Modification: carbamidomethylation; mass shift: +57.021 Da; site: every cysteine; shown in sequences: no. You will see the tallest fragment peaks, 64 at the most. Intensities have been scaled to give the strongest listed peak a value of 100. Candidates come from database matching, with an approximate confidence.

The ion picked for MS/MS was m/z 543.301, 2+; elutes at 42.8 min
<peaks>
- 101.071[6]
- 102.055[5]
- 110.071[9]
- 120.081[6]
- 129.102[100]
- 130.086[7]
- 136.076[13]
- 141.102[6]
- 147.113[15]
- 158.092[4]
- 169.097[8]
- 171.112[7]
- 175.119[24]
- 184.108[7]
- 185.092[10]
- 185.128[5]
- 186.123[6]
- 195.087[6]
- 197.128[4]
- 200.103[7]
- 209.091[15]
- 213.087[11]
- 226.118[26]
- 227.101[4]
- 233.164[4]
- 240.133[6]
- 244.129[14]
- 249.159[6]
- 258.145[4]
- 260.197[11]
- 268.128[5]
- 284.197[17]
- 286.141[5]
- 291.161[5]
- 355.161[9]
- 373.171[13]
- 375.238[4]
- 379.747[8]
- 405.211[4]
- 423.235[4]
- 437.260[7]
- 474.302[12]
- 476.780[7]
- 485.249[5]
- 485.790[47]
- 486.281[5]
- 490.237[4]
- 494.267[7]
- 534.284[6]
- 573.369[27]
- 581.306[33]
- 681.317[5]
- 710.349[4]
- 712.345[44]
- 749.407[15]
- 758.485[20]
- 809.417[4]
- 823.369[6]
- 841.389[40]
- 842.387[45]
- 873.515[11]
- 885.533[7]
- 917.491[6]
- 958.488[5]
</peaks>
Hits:
1. DPDGKVVLSR [confident, 99%]
Molecular formula: C46H80N14O16
Matched intensity: 24%
Bonds covered: 7 of 9
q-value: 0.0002
Protein match: Transmembrane emp24 domain-containing protein 4 (Tmed4, Q8R1V4)
Residues: 83-92
Identified fragments: 485.790 (y9^2) | 573.369 (y5) | 175.119 (y1) | 758.485 (y7) | 474.302 (y4) | 873.515 (y8) | 213.087 (b2) | 185.092 (a2) | 379.747 (y7^2) | 437.260 (y8^2) | 476.780 (y9-18^2) | 158.092 (y1-17) | 375.238 (y3)
Apparently also in the isolation window: DKEMSATFR (2+, m/z 542.76): 244.129 (b2) | 373.171 (b3) | 423.235 (y3) | 581.306 (y5) | 712.345 (y6) | 841.389 (y7)

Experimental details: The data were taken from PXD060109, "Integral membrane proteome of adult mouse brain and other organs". Taxonomy: Mus musculus. The proteins underwent trypsin digestion.